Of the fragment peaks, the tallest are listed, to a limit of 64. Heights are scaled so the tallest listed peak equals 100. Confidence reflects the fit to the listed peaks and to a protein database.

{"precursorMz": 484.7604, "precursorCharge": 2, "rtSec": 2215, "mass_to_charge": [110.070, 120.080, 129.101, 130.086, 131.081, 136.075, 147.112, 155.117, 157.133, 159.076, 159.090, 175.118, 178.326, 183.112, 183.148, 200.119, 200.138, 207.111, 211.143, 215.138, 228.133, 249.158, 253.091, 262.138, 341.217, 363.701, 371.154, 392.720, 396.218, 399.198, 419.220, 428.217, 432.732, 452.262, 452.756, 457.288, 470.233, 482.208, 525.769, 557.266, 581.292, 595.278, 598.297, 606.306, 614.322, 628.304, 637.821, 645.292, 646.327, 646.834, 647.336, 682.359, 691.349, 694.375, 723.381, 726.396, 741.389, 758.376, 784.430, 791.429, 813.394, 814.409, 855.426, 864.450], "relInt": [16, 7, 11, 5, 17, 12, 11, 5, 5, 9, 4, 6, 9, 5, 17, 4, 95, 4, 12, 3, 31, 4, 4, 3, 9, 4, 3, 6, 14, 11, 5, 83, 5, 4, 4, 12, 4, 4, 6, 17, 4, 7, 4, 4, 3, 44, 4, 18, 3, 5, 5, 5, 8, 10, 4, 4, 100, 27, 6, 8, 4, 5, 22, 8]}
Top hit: NILASAHDK
How sure: confident, 98%
Calculated monoisotopic mass: 967.5087 Da; Precursor mass error: -2.5 ppm; Share of listed intensity explained: 49%; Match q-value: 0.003; Measured neutral mass: 967.506 Da
Fragment matches:
  110.070 imm. H
  129.101 y1-H2O
  130.086 y1-NH3
  131.081 AS-CO internal
  147.112 y1
  159.076 AS internal
  200.138 a2
  228.133 b2
  253.091 HD internal
  262.138 y2
  341.217 b3
  399.198 y3
  470.233 y4
  557.266 y5
  628.304 y6
  723.381 y7-H2O
  741.389 y7

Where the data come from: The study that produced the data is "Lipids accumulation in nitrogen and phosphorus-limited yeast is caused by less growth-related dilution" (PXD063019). The study's record names Yarrowia lipolytica and Rhodotorula toruloides. Sample conditions: strain: IFO0880; material: cells; method: label-free data-dependent acquisition, Orbitrap Fusion Lumos. Enzyme: trypsin. The experiment used HCD for fragmentation.